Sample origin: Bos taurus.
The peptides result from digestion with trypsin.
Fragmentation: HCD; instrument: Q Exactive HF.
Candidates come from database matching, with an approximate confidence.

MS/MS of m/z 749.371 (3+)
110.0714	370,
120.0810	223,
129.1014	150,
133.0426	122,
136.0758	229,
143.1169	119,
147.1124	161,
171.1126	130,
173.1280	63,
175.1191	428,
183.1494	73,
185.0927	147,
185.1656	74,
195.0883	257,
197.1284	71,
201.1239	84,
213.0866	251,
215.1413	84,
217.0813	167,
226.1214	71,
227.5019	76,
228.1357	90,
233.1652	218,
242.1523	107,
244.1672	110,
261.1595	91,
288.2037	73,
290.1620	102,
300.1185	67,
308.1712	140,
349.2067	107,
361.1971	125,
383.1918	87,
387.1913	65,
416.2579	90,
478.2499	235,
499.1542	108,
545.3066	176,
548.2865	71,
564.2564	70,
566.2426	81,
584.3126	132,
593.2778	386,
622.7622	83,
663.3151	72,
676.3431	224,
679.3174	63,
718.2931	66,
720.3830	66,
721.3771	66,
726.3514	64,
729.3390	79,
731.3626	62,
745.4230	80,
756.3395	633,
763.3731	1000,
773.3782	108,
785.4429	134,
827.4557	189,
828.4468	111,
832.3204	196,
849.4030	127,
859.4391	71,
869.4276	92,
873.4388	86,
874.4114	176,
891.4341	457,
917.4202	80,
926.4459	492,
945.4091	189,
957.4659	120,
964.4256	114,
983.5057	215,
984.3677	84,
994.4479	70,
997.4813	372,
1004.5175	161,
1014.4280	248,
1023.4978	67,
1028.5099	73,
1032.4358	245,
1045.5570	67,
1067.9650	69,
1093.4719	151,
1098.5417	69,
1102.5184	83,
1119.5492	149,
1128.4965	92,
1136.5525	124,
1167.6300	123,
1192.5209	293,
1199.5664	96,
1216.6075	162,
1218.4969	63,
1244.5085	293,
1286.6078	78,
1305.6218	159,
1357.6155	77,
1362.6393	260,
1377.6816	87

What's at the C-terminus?
Residue: lysine (K).

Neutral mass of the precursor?
The value is 2245.091 Da, the product of (m/z − 1.00728) and 3.

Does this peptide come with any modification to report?
Yes. Modification list: carbamidomethylation on C10 and deamidation on N16.

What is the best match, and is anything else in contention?
IKDFLQGSSC[+57.0215]IAGIYN[+0.9840]ETTK
Probability: 99%
Alternatives: none found

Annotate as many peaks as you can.
* 120.0810 = F immonium
* 129.1014 = y1-H2O
* 133.0426 = C(cam) immonium
* 136.0758 = Y immonium
* 147.1124 = y1
* 349.2067 = y3
* 478.2499 = y4
* 593.2778 = y5
* 679.3174 = y12++
* 745.4230 = b6
* 756.3395 = y6
* 869.4276 = y7
* 926.4459 = y8
* 994.4479 = y18-NH3++
* 997.4813 = y9
* 1377.6816 = b13

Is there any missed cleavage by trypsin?
1 in total, after K2.

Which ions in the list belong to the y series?
y1, y3, y4, y5, y6, y7, y8, y9 and y12.

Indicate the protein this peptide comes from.
Desmoplakin (DSP, E1BKT9), residues 2260 to 2279.